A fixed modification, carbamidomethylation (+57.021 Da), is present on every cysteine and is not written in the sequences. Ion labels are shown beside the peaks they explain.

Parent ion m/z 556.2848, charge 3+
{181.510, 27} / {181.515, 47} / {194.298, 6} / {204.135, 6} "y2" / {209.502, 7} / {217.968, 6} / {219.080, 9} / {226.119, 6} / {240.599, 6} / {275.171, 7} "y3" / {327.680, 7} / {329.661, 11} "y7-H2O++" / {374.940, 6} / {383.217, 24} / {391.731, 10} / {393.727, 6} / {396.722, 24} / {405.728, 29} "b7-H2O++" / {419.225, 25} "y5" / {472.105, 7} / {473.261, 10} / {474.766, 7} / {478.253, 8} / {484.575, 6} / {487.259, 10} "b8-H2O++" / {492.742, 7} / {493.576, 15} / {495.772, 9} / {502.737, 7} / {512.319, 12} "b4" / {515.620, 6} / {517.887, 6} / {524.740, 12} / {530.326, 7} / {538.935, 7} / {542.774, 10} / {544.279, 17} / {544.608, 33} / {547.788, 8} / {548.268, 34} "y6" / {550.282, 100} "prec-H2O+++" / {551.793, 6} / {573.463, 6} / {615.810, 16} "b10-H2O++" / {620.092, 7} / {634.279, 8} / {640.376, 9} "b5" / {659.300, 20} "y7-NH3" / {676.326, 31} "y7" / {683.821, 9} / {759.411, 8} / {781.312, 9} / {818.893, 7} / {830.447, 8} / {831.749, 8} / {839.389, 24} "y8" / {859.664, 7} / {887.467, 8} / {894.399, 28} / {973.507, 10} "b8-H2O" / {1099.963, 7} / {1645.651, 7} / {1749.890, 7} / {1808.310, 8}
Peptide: LRELQTSYQEGSAGK
Posterior probability: 99%
Chemical formula: C70H115N21O26
Monoisotopic mass: 1665.8322 Da
Precursor error: +0.2 ppm
Matched intensity: 40%
Cleavages seen: 8 of 14
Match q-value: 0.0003
Protein match: Intraflagellar transport protein 81 (IFT81, Q68RJ5)
Location: 245-259
Neutral mass: 1665.833 Da
Order not fixed by the main ion series: L1-L4, T6-S7, G11-S12, G14-K15

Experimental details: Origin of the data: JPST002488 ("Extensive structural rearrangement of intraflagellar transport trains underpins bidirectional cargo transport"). Taxonomy: Chlamydomonas reinhardtii. The sample: strain: CC-4422 (dhc1b-3, mt+); genotype: dhc1b-3 temperature-sensitive dynein-2 heavy chain mutant; material: cilia; treatment: 34 °C for 10 hours, in situ DSSO cross-linking; medium: Tris-acetate-phosphate (TAP); extract: DSSO cross-linked peptides, size exclusion chromatography fraction; fraction: SEC B12. Peptides were generated by digestion with trypsin. Acquisition instrument: Orbitrap Eclipse.